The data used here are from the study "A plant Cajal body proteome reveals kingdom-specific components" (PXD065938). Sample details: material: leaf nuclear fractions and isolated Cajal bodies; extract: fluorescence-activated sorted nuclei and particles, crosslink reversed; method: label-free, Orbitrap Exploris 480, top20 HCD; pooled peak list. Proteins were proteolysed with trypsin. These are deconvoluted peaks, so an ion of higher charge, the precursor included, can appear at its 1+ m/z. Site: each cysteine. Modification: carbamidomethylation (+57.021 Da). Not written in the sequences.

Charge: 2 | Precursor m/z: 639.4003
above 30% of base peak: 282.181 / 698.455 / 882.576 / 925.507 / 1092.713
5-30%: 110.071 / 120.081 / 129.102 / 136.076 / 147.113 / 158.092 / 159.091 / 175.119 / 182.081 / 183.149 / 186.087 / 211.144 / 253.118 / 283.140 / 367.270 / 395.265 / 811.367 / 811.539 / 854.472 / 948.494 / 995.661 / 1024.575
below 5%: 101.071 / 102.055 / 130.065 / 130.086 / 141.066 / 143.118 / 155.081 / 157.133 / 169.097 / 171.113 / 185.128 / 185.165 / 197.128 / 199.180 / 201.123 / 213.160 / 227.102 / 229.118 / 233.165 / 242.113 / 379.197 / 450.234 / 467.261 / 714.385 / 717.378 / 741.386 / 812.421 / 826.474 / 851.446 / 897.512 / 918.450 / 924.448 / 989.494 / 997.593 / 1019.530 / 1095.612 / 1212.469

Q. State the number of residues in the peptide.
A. Peptide length = 12 residues.

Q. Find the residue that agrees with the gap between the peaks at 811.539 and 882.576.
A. The gap amounts to 71.037; the matching residue is alanine (A) at residue mass 71.037.

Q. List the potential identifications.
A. NAPLALPVILTR
Confidence in the match: very high

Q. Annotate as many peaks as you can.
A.
* 175.119 = y1
* 698.455 = y6
* 811.539 = y7
* 882.576 = y8
* 995.661 = y9
* 1092.713 = y10
* 186.087 = b2
* 283.140 = b3
* 467.261 = b5
* 379.197 = b4-NH3
* 450.234 = b5-NH3
* 158.092 = a2
* 157.133 = int(LA-CO)
* 169.097 = int(AP)
* 183.149 = int(PL-CO)
* 185.128 = int(LA)
* 185.165 = int(VI-CO)
* 197.128 = int(PV)
* 211.144 = int(PL)
* 213.160 = int(VI)
* 282.181 = int(APL)
* 395.265 = int(PLAL)

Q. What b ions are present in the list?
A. b2, b3 and b5.

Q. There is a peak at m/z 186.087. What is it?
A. The peak at m/z 186.087 belongs to b2, i.e. the first 2 residues (NA), charge 1+.

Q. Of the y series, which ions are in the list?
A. y1, y6, y7, y8, y9 and y10.

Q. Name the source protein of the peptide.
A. Paired amphipathic helix protein Sin3-like 3 isoform X1 (LOC104217172, A0A1U7VTB6, Nicotiana sylvestris), residues 563 to 574; the same sequence is also encoded elsewhere (other genes: 2).